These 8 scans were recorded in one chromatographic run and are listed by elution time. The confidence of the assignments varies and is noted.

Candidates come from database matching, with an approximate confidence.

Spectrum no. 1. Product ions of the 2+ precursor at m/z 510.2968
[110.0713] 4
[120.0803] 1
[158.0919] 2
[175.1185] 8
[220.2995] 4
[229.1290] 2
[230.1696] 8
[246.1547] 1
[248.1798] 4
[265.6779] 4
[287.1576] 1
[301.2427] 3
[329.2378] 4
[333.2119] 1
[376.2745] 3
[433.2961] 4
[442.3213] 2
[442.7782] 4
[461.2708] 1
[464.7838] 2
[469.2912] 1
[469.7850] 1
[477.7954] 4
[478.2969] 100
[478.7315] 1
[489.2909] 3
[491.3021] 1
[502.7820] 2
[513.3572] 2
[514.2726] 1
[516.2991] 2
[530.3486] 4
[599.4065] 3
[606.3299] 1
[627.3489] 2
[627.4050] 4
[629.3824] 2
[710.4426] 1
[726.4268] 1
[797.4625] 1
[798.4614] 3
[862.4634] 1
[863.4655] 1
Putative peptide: (tmt)-VIANM(ox)AR
Conf.: 0.90
PTMs: a TMT 6/10/11-plex tag on the N-terminus and oxidation on M5
Elemental formula: C40[13C]4H79N12[15N]O12S
Monoisotopic mass: 1018.5796 Da
Species: Oceanidesulfovibrio marinus
Order not fixed by the main ion series: none
Peak annotations: p-CH4SO++ = 478.2969, y1+ = 175.1185, intact tag = 230.1696, b1+ = 329.2378, b4+ = 627.4050, a1+ = 301.2427, a4+ = 599.4065, y1-NH3+ = 158.0919, y2-NH3+ = 229.1290, b2+ = 442.3213, b3+ = 513.3572, b5-CH4SO+ = 710.4426, y2+ = 246.1547, y5-CH4SO+ = 514.2726

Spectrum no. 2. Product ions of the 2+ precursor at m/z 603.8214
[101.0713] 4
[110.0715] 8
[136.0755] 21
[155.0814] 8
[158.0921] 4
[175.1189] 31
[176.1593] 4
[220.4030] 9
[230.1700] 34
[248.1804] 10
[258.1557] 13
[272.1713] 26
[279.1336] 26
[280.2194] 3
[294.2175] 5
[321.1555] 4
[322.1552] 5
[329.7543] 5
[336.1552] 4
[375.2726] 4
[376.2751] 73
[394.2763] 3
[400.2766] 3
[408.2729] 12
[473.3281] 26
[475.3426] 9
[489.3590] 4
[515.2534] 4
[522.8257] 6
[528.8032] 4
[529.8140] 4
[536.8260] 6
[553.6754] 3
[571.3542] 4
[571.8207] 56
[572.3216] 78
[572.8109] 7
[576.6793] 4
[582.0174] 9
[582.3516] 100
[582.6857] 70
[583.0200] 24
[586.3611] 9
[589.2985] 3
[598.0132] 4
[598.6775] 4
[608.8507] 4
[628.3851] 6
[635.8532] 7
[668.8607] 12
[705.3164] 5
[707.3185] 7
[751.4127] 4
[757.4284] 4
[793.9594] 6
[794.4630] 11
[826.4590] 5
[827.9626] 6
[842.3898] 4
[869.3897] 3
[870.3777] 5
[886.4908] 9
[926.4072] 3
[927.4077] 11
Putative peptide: (tmt)-GIIDEM(ox)QR
Conf.: 0.90
PTMs: a TMT 6/10/11-plex tag on the N-terminus and oxidation on M6
Elemental formula: C47[13C]4H88N13[15N]O17S
Monoisotopic mass: 1205.6277 Da
Order not fixed by the main ion series: G1-I2, I3-D4, M6-Q7
Peak annotations: p-CH4SO++ isotope = 572.3216, p-CH4SO++ = 571.8207, intact tag = 230.1700, y1+ = 175.1189, b4+ = 628.3851, y1-NH3+ = 158.0921, y4-CH4SO+ = 515.2534, b5+ = 757.4284, immonium Q = 101.0713, b2+ = 400.2766

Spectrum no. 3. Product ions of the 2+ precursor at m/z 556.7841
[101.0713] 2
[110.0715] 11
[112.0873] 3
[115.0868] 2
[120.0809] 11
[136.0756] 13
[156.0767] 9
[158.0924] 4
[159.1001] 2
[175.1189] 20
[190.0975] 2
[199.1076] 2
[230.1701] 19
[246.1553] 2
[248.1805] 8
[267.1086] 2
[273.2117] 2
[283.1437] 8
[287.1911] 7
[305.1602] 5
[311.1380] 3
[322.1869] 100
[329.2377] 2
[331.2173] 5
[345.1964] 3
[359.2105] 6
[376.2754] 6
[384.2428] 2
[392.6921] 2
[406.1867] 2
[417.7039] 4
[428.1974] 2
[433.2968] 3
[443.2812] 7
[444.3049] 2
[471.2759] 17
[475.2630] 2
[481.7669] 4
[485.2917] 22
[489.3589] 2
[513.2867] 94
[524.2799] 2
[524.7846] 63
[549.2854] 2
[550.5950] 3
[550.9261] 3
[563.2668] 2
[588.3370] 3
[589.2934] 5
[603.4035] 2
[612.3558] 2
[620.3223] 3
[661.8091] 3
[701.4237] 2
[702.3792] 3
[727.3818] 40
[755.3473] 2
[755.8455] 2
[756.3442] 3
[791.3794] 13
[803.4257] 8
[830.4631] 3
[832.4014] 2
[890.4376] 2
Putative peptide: (tmt)-EM(ox)GIDFR
Conf.: 0.95
PTMs: a TMT 6/10/11-plex tag on the N-terminus and oxidation on M2
Elemental formula: C45[13C]4H78N11[15N]O15S
Monoisotopic mass: 1111.5535 Da
Order not fixed by the main ion series: M2-G3, I4-D5
Peak annotations: y2+ = 322.1869, p-CH4SO++ = 524.7846, b5-CH4SO+ = 727.3818, y1+ = 175.1189, intact tag = 230.1701, b5+ = 791.3794, immonium F = 120.0809, b1+ = 359.2105, a1+ = 331.2173, y2-NH3+ = 305.1602, y1-NH3+ = 158.0924, immonium R-NH3 = 112.0873, b3+ = 563.2668, b4-CH4SO+ = 612.3558

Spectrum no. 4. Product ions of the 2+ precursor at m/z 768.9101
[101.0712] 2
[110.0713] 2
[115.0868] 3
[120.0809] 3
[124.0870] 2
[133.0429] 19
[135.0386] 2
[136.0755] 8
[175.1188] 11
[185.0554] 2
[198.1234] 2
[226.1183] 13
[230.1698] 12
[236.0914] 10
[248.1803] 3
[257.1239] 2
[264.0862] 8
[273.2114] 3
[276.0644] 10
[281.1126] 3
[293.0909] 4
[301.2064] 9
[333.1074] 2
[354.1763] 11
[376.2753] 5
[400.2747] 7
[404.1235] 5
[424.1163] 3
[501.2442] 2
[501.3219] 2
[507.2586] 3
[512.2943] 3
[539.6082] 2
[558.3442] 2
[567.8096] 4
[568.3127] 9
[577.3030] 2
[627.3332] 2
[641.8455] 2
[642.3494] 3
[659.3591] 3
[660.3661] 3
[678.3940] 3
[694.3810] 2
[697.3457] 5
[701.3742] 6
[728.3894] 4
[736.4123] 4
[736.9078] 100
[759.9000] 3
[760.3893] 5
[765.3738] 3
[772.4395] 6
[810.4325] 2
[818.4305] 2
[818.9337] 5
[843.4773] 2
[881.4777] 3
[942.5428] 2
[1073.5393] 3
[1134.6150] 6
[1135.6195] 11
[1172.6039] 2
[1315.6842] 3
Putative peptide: (tmt)-AVTGVDAVM(ox)C(cam)LR
Conf.: 0.90
PTMs: a TMT 6/10/11-plex tag on the N-terminus, oxidation on M9 and carbamidomethylation on C10
Elemental formula: C61[13C]4H114N17[15N]O20S2
Monoisotopic mass: 1535.8003 Da
Species: Oceanidesulfovibrio marinus
Order not fixed by the main ion series: V5-D6, M9-L11
Peak annotations: p-CH4SO++ = 736.9078, immonium C(cam) = 133.0429, intact tag = 230.1698, y1+ = 175.1188, b1+ = 301.2064, b2+ = 400.2747, b6+ = 772.4395, y6-CH4SO+ = 701.3742, p-NH3++ = 760.3893, p-H2O++ = 759.9000, a1+ = 273.2114, y10-CH4SO+ = 1073.5393, y6+ = 765.3738, b8+ = 942.5428, y11-CH4SO+ = 1172.6039, b4+ = 558.3442, b3+ = 501.3219, b7+ = 843.4773

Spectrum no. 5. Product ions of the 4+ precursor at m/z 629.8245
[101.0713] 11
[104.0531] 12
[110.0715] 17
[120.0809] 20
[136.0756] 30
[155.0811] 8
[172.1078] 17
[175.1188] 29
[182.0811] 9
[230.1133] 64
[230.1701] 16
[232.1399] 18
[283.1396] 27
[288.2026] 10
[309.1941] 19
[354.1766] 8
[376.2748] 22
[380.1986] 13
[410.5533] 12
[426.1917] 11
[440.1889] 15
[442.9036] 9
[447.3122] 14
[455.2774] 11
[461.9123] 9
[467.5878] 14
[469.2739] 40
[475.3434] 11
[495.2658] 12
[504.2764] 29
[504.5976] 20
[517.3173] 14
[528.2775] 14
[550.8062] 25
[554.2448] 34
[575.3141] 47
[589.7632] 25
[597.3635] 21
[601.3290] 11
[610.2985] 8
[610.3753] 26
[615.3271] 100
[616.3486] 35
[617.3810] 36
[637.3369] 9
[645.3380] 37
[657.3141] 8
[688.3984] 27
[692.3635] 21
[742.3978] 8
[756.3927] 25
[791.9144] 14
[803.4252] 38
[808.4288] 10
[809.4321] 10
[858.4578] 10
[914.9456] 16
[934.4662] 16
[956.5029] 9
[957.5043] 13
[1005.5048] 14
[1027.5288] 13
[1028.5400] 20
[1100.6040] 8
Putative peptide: (tmt)-RTEALHYEPGQAMDLASLER
Conf.: 0.99
PTMs: a TMT 6/10/11-plex tag on the N-terminus
Elemental formula: C105[13C]4H175N30[15N]O35S
Monoisotopic mass: 2515.2692 Da
Order not fixed by the main ion series: R1-H6, S17-E19
Peak annotations: b8++ = 615.3271, y5+ = 575.3141, b6++ = 469.2739, y7+ = 803.4252, immonium Y = 136.0756, y4+ = 504.2764, y1+ = 175.1188, y6+ = 688.3984, int(PGQ) = 283.1396, b11++ = 756.3927, b7++ = 550.8062, b10++ = 692.3635, b11+++ = 504.5976, immonium H = 110.0715, y8+ = 934.4662, intact tag = 230.1701, b14++ = 914.9456, y9+ = 1005.5048, b12+++ = 528.2775, b12++ = 791.9144, immonium M = 104.0531, b8+++ = 410.5533, immonium Q = 101.0713, b10+++ = 461.9123, b9+++ = 442.9036, int(PG) = 155.0811, b14+++ = 610.2985, b7+ = 1100.6040, int(PGQA) = 354.1766

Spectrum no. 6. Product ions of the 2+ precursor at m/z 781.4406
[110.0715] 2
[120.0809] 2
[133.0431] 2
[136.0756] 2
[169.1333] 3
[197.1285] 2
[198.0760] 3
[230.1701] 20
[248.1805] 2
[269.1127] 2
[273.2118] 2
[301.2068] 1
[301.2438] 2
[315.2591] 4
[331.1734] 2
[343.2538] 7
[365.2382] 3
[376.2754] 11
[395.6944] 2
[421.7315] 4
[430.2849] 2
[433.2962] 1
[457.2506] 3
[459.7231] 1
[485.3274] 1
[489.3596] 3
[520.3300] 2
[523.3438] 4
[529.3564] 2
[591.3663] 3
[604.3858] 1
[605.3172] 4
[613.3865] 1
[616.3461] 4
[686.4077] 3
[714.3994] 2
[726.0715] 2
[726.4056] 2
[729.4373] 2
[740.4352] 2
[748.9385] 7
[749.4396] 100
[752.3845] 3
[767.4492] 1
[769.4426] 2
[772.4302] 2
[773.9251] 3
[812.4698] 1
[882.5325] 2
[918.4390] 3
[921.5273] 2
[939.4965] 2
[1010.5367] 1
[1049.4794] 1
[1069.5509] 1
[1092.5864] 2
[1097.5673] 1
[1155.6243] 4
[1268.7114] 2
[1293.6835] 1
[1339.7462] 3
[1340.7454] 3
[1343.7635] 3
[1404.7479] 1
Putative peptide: (tmt)-LSGELM(ox)YFK(tmt)
Conf.: 0.99
PTMs: a TMT 6/10/11-plex tag on the N-terminus, oxidation on M6 and a TMT 6/10/11-plex tag on K9
Elemental formula: C67[13C]8H118N12[15N]2O19S
Monoisotopic mass: 1560.8627 Da
Species: Oceanidesulfovibrio marinus
Order not fixed by the main ion series: G3-E4
Peak annotations: p-CH4SO++ = 749.4396, intact tag = 230.1701, y1+ = 376.2754, b1+ = 343.2538, a1+ = 315.2591, b4+ = 616.3461, y8-CH4SO+ = 1155.6243, y2+ = 523.3438, y3+ = 686.4077, immonium F = 120.0809, y4-CH4SO+ = 769.4426, immonium Y = 136.0756, p-H2O++ = 772.4302, b5+ = 729.4373, b2+ = 430.2849, y5-CH4SO+ = 882.5325, b6-CH4SO+ = 812.4698

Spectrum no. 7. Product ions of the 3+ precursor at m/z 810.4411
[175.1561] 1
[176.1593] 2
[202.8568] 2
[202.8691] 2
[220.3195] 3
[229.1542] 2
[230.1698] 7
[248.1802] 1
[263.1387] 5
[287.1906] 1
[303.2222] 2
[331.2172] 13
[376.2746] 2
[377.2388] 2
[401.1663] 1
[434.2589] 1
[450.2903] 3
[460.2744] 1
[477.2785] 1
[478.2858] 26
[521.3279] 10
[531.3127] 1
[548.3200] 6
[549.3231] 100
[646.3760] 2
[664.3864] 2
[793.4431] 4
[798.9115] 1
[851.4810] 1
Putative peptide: (tmt)-NLVEYLTDELPDEHRK(tmt)
Conf.: 0.60
Peak annotations: intact tag = 230.1698, y1+ = 376.2746

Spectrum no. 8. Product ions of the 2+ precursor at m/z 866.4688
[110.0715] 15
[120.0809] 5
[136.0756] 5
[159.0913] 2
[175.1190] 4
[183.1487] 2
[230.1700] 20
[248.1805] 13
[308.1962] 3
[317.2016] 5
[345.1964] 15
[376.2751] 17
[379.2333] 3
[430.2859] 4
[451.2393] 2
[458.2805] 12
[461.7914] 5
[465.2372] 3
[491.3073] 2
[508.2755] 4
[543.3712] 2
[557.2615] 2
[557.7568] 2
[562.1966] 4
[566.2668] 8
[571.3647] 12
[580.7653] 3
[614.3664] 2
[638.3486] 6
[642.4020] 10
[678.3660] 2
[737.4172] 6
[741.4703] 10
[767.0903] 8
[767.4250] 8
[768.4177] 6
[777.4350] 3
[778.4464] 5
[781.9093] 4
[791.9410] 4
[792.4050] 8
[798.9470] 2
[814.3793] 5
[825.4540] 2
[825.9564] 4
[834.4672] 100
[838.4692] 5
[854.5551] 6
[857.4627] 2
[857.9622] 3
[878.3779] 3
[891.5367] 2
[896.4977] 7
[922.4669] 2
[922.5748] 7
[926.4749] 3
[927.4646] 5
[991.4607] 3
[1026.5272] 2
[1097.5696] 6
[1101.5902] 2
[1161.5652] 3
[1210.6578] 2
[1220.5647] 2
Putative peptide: (tmt)-DLIAVLGENM(ox)QAGR
Conf.: 0.99
PTMs: a TMT 6/10/11-plex tag on the N-terminus and oxidation on M10
Elemental formula: C70[13C]4H127N20[15N]O24S
Monoisotopic mass: 1730.9188 Da
Species: Oceanidesulfovibrio marinus
Order not fixed by the main ion series: G7-G13
Peak annotations: p-CH4SO++ = 834.4672, intact tag = 230.1700, b1+ = 345.1964, b3+ = 571.3647, b2+ = 458.2805, b5+ = 741.4703, b4+ = 642.4020, b6+ = 854.5551, y11-CH4SO+ = 1097.5696, a1+ = 317.2016, y9-CH4SO+ = 927.4646, y8-CH4SO+ = 814.3793, y1+ = 175.1190, a2+ = 430.2859, p-H2O++ isotope = 857.9622, y8+ = 878.3779, y9+ = 991.4607, y11+ = 1161.5652, a3+ = 543.3712, y10-CH4SO+ = 1026.5272, y12-CH4SO+ = 1210.6578, p-H2O++ = 857.4627

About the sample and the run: Source species: Oceanidesulfovibrio marinus. Recorded for this sample: run type: fraction series; strain: CS1; material: cells. The sample was digested using trypsin. MS2 spectra: HCD, acquired on Q Exactive Plus.